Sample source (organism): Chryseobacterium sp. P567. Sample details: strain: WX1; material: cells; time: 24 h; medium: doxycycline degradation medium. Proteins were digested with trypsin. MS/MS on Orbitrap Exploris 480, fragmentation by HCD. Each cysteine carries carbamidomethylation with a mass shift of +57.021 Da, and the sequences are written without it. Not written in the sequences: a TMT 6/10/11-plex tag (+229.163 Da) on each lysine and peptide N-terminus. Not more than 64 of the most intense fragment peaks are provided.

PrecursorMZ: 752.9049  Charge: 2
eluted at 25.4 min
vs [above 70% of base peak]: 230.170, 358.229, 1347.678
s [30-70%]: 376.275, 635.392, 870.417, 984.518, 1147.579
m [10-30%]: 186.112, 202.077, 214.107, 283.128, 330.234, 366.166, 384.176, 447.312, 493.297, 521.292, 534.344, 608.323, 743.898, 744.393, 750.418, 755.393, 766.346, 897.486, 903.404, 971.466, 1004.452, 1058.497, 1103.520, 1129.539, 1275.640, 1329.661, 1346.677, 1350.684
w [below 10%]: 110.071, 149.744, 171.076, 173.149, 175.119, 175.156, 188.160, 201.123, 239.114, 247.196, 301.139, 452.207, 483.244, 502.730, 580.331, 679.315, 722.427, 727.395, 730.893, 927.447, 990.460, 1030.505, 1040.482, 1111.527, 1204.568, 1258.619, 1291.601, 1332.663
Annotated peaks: 230.170 -> tag ion, 330.234 -> a1, 358.229 -> b1, 376.275 -> y1, 447.312 -> y2, 493.297 -> a2, 521.292 -> b2, 534.344 -> y3, 580.331 -> a3, 608.323 -> b3, 635.392 -> y4, 727.395 -> a4, 743.898 -> precursor-H2O++, 744.393 -> precursor-NH3++, 750.418 -> y5, 755.393 -> b4, 870.417 -> b5, 897.486 -> y6, 971.466 -> b6, 984.518 -> y7, 1030.505 -> a7, 1040.482 -> b7-H2O, 1058.497 -> b7, 1111.527 -> b8-H2O, 1129.539 -> b8, 1147.579 -> y8
Best candidate: QYSFDTSAK
Match confidence: very high
Mods: only the fixed ones; Molecular formula: C62[13C]8H107N13[15N]2O21; Theoretical neutral mass: 1503.7975 Da; Precursor error: -1.5 ppm; Share of listed intensity explained: 59%; Backbone bonds with an ion: 8 of 8; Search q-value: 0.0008; Measured neutral mass: 1503.795 Da; Order not fixed by the main ion series: none